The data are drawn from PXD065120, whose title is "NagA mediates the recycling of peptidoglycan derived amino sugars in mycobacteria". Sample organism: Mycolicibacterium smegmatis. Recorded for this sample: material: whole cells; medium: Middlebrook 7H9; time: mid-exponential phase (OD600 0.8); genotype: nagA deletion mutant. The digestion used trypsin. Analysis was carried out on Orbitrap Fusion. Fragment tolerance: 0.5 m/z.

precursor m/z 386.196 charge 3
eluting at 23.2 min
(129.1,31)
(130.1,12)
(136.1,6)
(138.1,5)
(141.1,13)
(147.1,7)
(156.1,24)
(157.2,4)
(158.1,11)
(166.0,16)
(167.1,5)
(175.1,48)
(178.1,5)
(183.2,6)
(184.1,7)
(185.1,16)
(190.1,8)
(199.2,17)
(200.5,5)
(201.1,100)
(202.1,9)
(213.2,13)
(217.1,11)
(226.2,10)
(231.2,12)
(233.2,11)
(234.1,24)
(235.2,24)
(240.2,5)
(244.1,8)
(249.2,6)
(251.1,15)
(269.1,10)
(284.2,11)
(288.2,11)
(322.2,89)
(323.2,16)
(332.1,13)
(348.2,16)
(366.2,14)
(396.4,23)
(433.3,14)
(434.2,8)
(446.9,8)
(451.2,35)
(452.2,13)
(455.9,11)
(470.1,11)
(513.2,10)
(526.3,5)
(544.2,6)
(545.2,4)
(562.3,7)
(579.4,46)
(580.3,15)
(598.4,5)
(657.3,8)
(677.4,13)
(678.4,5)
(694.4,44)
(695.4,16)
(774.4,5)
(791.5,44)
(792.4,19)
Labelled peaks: 175.1: y1, 322.2: y2, 451.2: y3, 579.4: y4, 694.4: y5, 791.5: y6, 396.4: y6++, 366.2: b3, 158.1: y1-NH3, 562.3: y4-NH3, 677.4: y5-NH3, 774.4: y6-NH3, 201.1: a2, 226.2: y3++ or y5-H2O+++, 452.2: y3 iso1, 580.3: y4 iso1, 678.4: y5-NH3 iso1, 695.4: y5 iso1, 792.4: y6 iso1
ID: DIHPDKEFR
Estimated confidence: almost certain
Matched intensity: 53%
Bonds covered: 6 of 8
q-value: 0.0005
Species: Mycolicibacterium smegmatis
Observed mass: 1155.566 Da